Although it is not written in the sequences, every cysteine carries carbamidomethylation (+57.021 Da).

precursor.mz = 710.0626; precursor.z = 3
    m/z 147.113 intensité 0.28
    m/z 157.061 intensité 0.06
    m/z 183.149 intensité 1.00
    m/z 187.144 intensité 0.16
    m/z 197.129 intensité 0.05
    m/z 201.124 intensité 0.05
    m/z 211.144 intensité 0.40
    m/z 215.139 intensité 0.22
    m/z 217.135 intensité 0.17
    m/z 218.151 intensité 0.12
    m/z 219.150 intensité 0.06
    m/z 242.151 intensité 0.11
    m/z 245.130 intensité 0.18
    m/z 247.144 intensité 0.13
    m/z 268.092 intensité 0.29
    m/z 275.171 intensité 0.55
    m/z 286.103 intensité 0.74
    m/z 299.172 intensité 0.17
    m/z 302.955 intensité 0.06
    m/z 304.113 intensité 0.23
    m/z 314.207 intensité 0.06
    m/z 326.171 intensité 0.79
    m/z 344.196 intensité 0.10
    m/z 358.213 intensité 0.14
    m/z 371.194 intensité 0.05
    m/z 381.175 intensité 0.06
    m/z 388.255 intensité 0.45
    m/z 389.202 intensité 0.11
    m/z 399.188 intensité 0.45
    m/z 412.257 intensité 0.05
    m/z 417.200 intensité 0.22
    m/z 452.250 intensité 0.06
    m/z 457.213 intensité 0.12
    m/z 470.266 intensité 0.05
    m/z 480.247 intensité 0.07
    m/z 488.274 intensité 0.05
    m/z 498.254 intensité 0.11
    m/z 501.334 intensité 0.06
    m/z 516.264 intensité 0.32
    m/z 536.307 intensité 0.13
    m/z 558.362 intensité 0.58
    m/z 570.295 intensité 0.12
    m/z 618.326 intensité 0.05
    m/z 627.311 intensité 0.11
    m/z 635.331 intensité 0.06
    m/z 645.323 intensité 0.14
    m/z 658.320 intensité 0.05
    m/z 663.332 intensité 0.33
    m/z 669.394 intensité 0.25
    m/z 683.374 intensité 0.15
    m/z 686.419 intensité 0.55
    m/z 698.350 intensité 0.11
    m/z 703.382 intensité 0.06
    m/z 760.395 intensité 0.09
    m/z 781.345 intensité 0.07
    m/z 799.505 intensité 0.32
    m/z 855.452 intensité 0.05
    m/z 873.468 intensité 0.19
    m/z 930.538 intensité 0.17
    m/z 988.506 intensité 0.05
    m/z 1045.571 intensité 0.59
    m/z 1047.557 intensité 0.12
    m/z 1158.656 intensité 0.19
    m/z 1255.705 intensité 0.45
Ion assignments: {"147.11": "y1", "218.15": "y2", "275.17": "y3", "388.26": "y4", "501.33": "y5", "558.36": "y6", "686.42": "y7", "799.51": "y8", "930.54": "y9", "1045.57": "y10", "1158.66": "y11", "1255.71": "y12", "304.11": "b3", "417.20": "b4", "516.26": "b5", "663.33": "b6", "760.40": "b7", "873.47": "b8", "201.12": "y2-NH3", "669.39": "y7-NH3", "286.10": "b3-H2O", "399.19": "b4-H2O", "498.25": "b5-H2O", "645.32": "b6-H2O", "855.45": "b8-H2O", "389.20": "a4", "488.27": "a5", "183.15": "PL-CO internal", "187.14": "TI-CO internal", "197.13": "TI-H2O internal", "211.14": "PL internal", "215.14": "TI internal", "217.14": "FP-CO internal", "219.15": "VF-CO internal", "242.15": "LQ internal", "245.13": "FP internal", "247.14": "VF internal", "299.17": "LQG internal", "314.21": "TIV internal", "326.17": "PID internal", "344.20": "VFP internal", "358.21": "FPL internal", "412.26": "LQGI internal", "457.21": "PIDM internal", "536.31": "PLPID internal", "570.30": "PIDML internal", "698.35": "PIDMLQ internal"}
Proposed peptides:
1) N[Deamidated]STIVFPLPIDMLQGIIGAK, probability 99%
Modified residues: deamidation on N1
Chemical formula: C98H162N22O28S
Precursor mass error: +0.5 ppm
Bond coverage: 17 of 19
Protein match: Stomatin (STOM, P27105)
Protein positions: 264-283
Order not fixed by the main ion series: N1-T3

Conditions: Organism: Homo sapiens. The protease here was trypsin. Spectra were acquired by HCD fragmentation.